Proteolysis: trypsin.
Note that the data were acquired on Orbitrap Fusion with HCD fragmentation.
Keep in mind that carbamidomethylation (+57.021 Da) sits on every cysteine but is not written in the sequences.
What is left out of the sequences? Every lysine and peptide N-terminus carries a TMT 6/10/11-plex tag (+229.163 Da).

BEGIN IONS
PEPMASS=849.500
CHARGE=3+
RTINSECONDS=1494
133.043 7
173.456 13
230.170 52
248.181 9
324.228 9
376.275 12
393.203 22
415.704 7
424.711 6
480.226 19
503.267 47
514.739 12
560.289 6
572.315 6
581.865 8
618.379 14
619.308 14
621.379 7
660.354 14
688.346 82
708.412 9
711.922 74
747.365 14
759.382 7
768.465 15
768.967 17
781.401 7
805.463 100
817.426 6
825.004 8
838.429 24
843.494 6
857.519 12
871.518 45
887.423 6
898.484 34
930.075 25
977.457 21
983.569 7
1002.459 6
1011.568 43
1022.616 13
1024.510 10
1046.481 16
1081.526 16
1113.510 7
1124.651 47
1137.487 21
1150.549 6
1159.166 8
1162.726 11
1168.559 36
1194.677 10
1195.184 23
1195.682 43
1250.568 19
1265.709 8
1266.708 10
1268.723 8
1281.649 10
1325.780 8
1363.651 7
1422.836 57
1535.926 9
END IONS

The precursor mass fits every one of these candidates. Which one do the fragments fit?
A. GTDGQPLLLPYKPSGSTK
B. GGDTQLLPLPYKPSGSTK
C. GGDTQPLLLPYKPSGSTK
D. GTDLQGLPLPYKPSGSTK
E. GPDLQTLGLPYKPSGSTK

Choice A (GTDGQPLLLPYKPSGSTK). The b and y ion matches total 21 for A, 17 for B, 19 for C, 16 for D and 14 for E.

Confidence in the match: secure, 99%
Fragment matches: intact tag = 230.170, int. PLL = 324.228, y1 = 376.275, b3 = 503.267, b4 = 560.289, y7++ = 581.865, int. PYK = 618.379, y4 = 621.379, a5 = 660.354, b5 = 688.346, y5 = 708.412, y9++ = 711.922, y10++ = 768.465, y10++ isotope = 768.967, y6 = 805.463, y11++ = 825.004, p-H2O+++ = 843.494, b12++ = 871.518, b7 = 898.484, y13++ = 930.075, a8 = 983.569, b8 = 1011.568, y15++ = 1022.616, b9 = 1124.651, y7 = 1162.726, y8 = 1325.780, y9 = 1422.836, y10 = 1535.926